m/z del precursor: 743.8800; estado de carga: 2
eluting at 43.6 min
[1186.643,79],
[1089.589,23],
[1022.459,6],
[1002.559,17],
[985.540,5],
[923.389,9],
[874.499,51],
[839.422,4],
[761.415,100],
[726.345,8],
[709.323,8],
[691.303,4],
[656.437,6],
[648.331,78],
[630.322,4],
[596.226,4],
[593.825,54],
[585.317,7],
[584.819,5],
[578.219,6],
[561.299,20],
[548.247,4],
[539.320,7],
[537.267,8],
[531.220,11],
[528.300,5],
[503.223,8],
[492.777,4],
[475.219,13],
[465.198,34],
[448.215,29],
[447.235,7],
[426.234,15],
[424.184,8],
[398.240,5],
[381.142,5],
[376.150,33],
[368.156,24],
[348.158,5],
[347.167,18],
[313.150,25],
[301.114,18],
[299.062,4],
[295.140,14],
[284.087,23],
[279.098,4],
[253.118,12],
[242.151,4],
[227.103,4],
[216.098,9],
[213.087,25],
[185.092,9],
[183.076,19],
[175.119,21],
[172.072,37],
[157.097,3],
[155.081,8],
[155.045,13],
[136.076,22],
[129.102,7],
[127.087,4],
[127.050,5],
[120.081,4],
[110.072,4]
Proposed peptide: GNEPSQILSLTGDR
Probability: 99%
Mods: none | Formula: C61H103N19O24 | Theoretical neutral mass: 1485.7423 Da | Intensity explained: 69% | Bond coverage: 11 of 13 | Protein: Nucleoporin Nup43 (NUP43, Q8NFH3) | Location: 204-217 | Observed mass: 1485.745 Da
Assignments: 155.045 [b2-17], 157.097 [int(PS-28)], 172.072 [b2], 175.119 [y1], 185.092 [int(PS)], 216.098 [int(SQ)], 227.103 [int(EP)], 242.151 [int(QI)], 284.087 [b3-17], 295.140 [int(PSQ-18)], 301.114 [b3], 313.150 [int(PSQ)], 347.167 [y3], 381.142 [b4-17], 426.234 [int(PSQI)], 448.215 [y4], 492.777 [y9-18^2], 539.320 [int(PSQIL)], 561.299 [y5], 584.819 [y11-18^2], 585.317 [y11-17^2], 593.825 [y11^2], 596.226 [b6-17], 630.322 [y6-18], 648.331 [y6], 726.345 [b7], 761.415 [y7], 839.422 [b8], 874.499 [y8], 985.540 [y9-17], 1002.559 [y9], 1089.589 [y10], 1186.643 [y11]

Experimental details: Biological source: Homo sapiens. The peptide ions were fragmented by HCD.